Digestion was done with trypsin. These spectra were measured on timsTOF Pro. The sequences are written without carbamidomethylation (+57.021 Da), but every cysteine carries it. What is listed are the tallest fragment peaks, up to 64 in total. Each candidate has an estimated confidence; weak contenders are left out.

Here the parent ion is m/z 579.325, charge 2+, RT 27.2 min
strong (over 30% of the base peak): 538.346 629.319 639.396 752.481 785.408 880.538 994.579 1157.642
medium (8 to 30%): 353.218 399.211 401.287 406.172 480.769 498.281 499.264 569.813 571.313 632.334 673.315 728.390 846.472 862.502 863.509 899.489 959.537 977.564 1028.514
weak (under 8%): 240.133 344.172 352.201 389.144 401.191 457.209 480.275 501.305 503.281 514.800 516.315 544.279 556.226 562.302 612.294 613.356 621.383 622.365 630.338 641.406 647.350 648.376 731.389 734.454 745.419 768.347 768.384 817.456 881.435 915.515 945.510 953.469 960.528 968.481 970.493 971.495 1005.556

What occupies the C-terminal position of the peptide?
Arginine, R.

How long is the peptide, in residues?
9 residues long.

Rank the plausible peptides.
YNQLTHIIR, probability 99%

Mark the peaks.
352.201 = int LTH | 389.144 = b3-17 | 401.287 = y3 | 406.172 = b3 | 538.346 = y4 | 621.383 = y5-18 | 622.365 = y5-17 | 639.396 = y5 | 752.481 = y6 | 863.509 = y7-17 | 880.538 = y7 | 994.579 = y8 | 1157.642 = precursor
Probably mixed in: GAGWGVMVSHR (2+), giving 399.211 = y3 | 498.281 = y4 | 629.319 = y5 | 728.390 = y6 | 785.408 = y7 | 971.495 = y8 | 1028.514 = y9